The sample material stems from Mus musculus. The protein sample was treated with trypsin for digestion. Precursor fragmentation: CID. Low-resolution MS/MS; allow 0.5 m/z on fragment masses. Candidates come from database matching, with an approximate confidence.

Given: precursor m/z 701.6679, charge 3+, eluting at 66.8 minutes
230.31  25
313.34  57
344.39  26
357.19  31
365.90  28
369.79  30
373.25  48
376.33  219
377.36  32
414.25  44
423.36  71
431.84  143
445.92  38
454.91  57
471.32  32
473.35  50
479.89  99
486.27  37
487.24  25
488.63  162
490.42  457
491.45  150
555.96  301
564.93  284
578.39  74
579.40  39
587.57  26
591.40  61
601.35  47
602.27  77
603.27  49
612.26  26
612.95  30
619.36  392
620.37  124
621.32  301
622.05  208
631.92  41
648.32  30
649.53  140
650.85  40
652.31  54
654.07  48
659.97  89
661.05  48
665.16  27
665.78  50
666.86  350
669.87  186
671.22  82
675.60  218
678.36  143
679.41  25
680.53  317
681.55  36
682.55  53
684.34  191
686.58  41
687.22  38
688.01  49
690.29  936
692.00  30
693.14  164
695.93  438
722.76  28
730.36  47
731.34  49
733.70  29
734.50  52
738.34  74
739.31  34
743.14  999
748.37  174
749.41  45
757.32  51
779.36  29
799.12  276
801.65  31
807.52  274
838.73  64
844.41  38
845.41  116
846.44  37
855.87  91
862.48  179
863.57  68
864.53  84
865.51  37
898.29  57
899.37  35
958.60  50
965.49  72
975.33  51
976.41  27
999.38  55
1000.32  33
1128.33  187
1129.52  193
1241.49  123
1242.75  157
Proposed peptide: (tmt)-NSFC(cam)C(cam)TELNEENK(tmt) - 99%
PTMs: a TMT 6/10/11-plex tag on the N-terminus, carbamidomethylation on C4, carbamidomethylation on C5 and a TMT 6/10/11-plex tag on K13
Elemental formula: C81[13C]8H141N21[15N]2O31S2
Mass error: +0.2 ppm
Backbone bonds with an ion: 10 of 12
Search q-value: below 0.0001
Protein: Histone-lysine N-methyltransferase SETD2 (Setd2, E9Q5F9)
Position in protein: 571-583
Peak labels: y1 (376.33) | y1 M+1 (377.36) | b2-NH3 (414.25) | y5(2+) (431.84) | y2-NH3 (473.35) | y6(2+) (488.63) | y2 (490.42) | y2 M+1 (491.45) | b7-H2O(2+) (555.96) | b7(2+) (564.93) | b3 (578.39) | y3-H2O (601.35) | y3 (619.36) | y3 M+1 (620.37) | b8(2+) (621.32) | b9(2+) (678.36) | precursor-H2O(3+) (695.93) | y4-H2O (730.36) | y4-NH3 (731.34) | b4 (738.34) | b4 M+1 (739.31) | b10(2+) (743.14) | y4 (748.37) | y4 M+1 (749.41) | b11(2+) (807.52) | y5-H2O (844.41) | y5-NH3 (845.41) | y5-NH3 M+1 (846.44) | y5 (862.48) | y5 M+1 (863.57) | b12(2+) (864.53) | b5 (898.29) | b5 M+1 (899.37) | b6 (999.38) | b6 M+1 (1000.32) | b7 (1128.33) | b8 (1241.49)